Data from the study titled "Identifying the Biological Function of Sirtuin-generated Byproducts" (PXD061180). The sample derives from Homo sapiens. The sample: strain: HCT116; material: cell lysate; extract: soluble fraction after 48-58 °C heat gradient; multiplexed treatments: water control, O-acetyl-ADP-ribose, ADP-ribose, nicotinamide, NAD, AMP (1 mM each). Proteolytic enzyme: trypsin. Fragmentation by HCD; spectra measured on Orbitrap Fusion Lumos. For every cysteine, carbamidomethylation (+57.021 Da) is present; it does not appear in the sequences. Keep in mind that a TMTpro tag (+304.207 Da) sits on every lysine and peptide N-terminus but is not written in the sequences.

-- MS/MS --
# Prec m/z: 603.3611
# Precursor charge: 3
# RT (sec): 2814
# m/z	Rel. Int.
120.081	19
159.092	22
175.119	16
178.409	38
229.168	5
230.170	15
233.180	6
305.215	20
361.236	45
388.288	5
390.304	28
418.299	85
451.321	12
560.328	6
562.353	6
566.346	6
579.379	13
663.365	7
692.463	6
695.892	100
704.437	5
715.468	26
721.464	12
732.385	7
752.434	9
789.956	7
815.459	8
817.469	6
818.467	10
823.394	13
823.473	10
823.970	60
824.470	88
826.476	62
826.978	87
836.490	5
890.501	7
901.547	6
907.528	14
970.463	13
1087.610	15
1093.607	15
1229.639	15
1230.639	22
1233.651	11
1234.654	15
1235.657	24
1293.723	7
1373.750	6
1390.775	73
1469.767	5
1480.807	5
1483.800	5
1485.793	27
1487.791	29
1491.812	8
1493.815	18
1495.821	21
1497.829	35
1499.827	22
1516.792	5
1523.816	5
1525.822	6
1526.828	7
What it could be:
#1 LPSLWADNKR	99%
Formula: C70[13C]14H136N18[15N]4O21
Intensity explained: 38%
Bonds covered: 7 of 9
Protein's organism: Homo sapiens
Measured neutral mass: 1807.061 Da
Order taken from the database: S3-L4, N8-K9
Fragment assignments:
mz,ion
175.119,y1
721.464,y3
361.236,y3^2
836.490,y4
907.528,y5
1093.607,y6
1293.723,y8
1390.775,y9
695.892,y9^2
418.299,b1
715.468,b4
901.547,b5
1087.610,b7
704.437,y3-NH3
890.501,y5-NH3
1373.750,y9-NH3
390.304,a1
159.092,W immonium
305.215,whole tag